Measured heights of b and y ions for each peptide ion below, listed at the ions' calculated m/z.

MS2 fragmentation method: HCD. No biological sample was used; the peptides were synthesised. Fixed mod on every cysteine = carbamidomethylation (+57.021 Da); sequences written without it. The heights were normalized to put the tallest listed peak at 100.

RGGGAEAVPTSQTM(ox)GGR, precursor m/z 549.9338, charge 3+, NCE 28
175.119 1 y1
200.109 1 b5++
232.140 1 y2
264.630 3 b6++
269.126 1 y5++
289.162 3 y3
300.148 12 b7++
333.155 1 y6++
349.683 3 b8++
376.671 1 y7++
398.209 1 b9++
399.210 2 b5
427.195 1 y8++
436.197 3 y4
448.733 1 b10++
475.722 100 y9++
492.249 1 b11++
525.256 2 y10++
528.253 24 b6
537.245 9 y5
599.290 89 b7
606.802 1 b13++
665.304 6 y6
698.358 89 b8
752.336 16 y7
853.383 11 y8
896.458 2 b10
950.436 54 y9
983.490 1 b11
1049.504 1 y10
1111.549 1 b12

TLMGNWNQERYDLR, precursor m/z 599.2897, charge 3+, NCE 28
175.119 2 y1
215.139 22 b2
288.203 28 y2
346.180 1 b3
403.201 1 b4
426.222 1 y6++
490.251 1 y7++
547.273 3 y8++
566.293 1 y4
640.313 5 y9++
697.334 5 y10++
722.394 1 y5
725.845 43 y11++
791.365 100 y12++
811.375 1 b13++
847.907 3 y13++

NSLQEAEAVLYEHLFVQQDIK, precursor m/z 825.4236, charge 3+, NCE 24
147.113 4 y1
202.082 37 b2
260.197 14 y2
315.166 52 b3
316.174 7 y5++
375.224 2 y3
443.225 13 b4
503.282 3 y4
564.314 2 y9++
572.267 11 b5
628.835 3 y10++
631.341 5 y5
643.305 3 b6
710.367 10 y11++
730.409 4 y6
742.854 1 b13++
766.909 14 y12++
772.347 2 b7
799.396 1 b14++
816.443 13 y13++
843.384 2 b8
851.962 21 y14++
877.478 9 y7
916.483 29 y15++
942.453 3 b9
952.002 57 y16++
990.562 4 y8
1016.523 87 y17++
1055.537 2 b10
1080.552 100 y18++
1108.037 1 b19++
1127.621 5 y9
1137.094 33 y19++
1180.610 4 y20++
1256.663 5 y10
1419.727 4 y11
1532.811 3 y12
1631.879 1 y13

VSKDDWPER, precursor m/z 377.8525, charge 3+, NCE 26
175.119 20 y1
187.108 3 b2
201.111 27 y3++
273.132 1 b5++
304.162 15 y2
366.172 3 b6++
401.214 100 y3
430.230 2 b4
473.225 13 y7++
516.741 52 y8++
545.257 14 b5
587.294 20 y4
702.321 10 y5
731.336 4 b6
817.348 38 y6

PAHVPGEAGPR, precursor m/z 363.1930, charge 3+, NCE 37
136.589 4 y2++
153.582 2 b3++
165.100 2 y3++
169.097 1 b2
175.119 32 y1
200.619 1 y4++
203.116 1 b4++
251.642 1 b5++
272.172 15 y2
280.153 3 b6++
306.156 100 b3
329.193 41 y3
342.177 4 y7++
344.674 1 b7++
400.230 71 y4
405.224 27 b4
529.273 16 y5
559.299 5 b6
586.294 59 y6
683.347 19 y7
688.341 1 b7

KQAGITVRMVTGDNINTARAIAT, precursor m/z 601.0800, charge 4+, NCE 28
120.066 29 y1
191.103 11 y2
257.161 2 b2
491.261 2 b14+++
528.956 3 b15+++
531.325 2 y5
542.818 11 b10++
593.342 9 b11++
600.653 10 b17+++
601.656 14 y17+++
602.362 11 y6
621.853 5 b12++
676.365 4 b19+++
679.366 25 b13++
700.044 23 b20+++
703.410 15 y7
736.388 100 b14++
737.739 40 b21+++
761.418 31 b22+++
792.930 16 b15++
817.453 29 y8
849.951 3 b16++